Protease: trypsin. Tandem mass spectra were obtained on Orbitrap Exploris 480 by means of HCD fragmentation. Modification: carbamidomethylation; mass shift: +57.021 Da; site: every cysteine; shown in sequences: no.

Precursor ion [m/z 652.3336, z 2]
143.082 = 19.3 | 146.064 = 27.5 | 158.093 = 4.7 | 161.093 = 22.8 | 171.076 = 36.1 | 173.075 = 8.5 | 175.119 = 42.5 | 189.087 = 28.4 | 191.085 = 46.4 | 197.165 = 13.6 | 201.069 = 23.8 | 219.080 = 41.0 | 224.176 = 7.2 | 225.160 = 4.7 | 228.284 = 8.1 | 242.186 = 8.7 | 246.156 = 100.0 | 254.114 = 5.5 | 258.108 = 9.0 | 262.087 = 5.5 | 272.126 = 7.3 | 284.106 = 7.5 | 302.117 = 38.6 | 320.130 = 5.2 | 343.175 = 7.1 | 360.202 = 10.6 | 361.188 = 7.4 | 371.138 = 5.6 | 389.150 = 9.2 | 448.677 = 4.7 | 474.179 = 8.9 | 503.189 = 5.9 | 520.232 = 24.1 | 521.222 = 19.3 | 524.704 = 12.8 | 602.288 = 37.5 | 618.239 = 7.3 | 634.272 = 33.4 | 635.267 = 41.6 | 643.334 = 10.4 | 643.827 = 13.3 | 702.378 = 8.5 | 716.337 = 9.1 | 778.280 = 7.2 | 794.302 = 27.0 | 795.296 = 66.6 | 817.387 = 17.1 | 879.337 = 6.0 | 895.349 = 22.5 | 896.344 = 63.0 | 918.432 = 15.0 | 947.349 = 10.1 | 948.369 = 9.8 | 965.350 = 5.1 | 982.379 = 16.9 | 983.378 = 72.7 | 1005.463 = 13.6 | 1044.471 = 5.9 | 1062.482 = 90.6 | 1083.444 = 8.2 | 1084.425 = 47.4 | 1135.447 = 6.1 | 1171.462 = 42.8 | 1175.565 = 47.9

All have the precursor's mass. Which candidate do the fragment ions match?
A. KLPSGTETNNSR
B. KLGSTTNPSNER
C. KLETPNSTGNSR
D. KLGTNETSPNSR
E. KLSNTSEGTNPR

Answer: B

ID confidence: 99%
Fragment matches:
- y1-NH3, 158.09
- y1, 175.12
- b2-H2O, 224.18
- b2-NH3, 225.16
- b2, 242.19
- b7-NH3++, 343.18
- y5, 602.29
- precursor-H2O++, 643.33
- precursor-NH3++, 643.83
- b7, 702.38
- y6, 716.34
- y7, 817.39
- y8, 918.43
- y9, 1005.46
- y10-H2O, 1044.47
- y10, 1062.48
- y11, 1175.57